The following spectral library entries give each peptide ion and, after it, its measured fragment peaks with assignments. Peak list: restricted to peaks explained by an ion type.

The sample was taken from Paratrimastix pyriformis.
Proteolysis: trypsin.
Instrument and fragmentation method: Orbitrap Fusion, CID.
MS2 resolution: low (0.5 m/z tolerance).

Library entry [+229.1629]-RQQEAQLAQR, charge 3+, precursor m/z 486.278
158.07; 4.3 y1-NH3 | 175.13; 28.0 y1 | 257.78; 16.9 b2++ | 303.14; 9.6 y2 | 321.99; 11.8 b3++ | 374.23; 48.9 y3 | 375.17; 4.3 y3 iso1 | 386.39; 58.1 b4++ or b1 | 422.05; 22.4 b5++ | 471.97; 32.6 y8++ |
480.58; 82.1 prec-H2O+++ | 497.29; 16.9 b2-NH3 | 542.33; 76.5 b7++ | 577.89; 100.0 b8++ | 615.43; 35.5 y5 | 616.52; 14.5 y5 iso1 | 641.61; 50.2 b9++ | 686.37; 33.5 y6 | 754.37; 9.3 b4-NH3 | 755.26; 5.0 b4-NH3 iso1
Confidence in the match: 0.99

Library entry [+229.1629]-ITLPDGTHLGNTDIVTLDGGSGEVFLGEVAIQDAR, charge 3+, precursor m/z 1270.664
489.17; 15.2 y4 | 557.35; 19.8 b3 | 673.22; 24.8 y6 | 769.45; 49.5 b5 | 772.45; 22.8 y7 | 782.82; 32.5 b13++ | 888.97; 51.2 b15++ | 901.50; 16.2 y8 | 927.49; 32.9 b7 | 958.65; 46.2 y9 |
1044.77; 36.1 b18-H2O++ | 1053.80; 100.0 b18++ | 1064.80; 12.0 b8 | 1082.01; 12.9 b19++ | 1111.02; 47.3 b20++ | 1218.82; 57.5 y11 | 1219.70; 27.1 y11 iso1 | 1247.08; 20.7 b23++ | 1331.81; 24.1 b11-NH3 | 1427.01; 19.1 b26++ |
1564.85; 20.5 b13 | 1569.80; 46.5 b29++ | 1605.14; 11.6 b30++ | 1661.56; 13.1 b31++ | 1704.95; 68.2 y17 | 1819.95; 29.7 y18
Confidence in the match: 0.99

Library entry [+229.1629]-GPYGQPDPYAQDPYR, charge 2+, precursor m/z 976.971
418.30; 3.1 y3-NH3 | 435.28; 47.0 y3 | 436.25; 16.5 y3 iso1 | 519.36; 2.3 a3 | 547.33; 5.5 b3 | 604.20; 3.9 b4 | 704.41; 8.7 a5 | 732.34; 25.1 b5 | 733.36; 14.5 b5 iso1 | 749.43; 2.5 y6 |
750.39; 1.3 y6 iso1 | 834.06; 2.7 y14++ | 927.38; 2.2 b7-NH3 | 944.45; 100.0 b7 | 992.47; 2.5 y8-NH3 | 993.42; 1.4 y8-NH3 iso1 | 1009.47; 88.7 y8 | 1221.63; 9.4 y10 | 1403.83; 3.4 b11 | 1404.75; 2.1 b11 iso1 |
1518.85; 28.1 b12
Confidence in the match: 0.99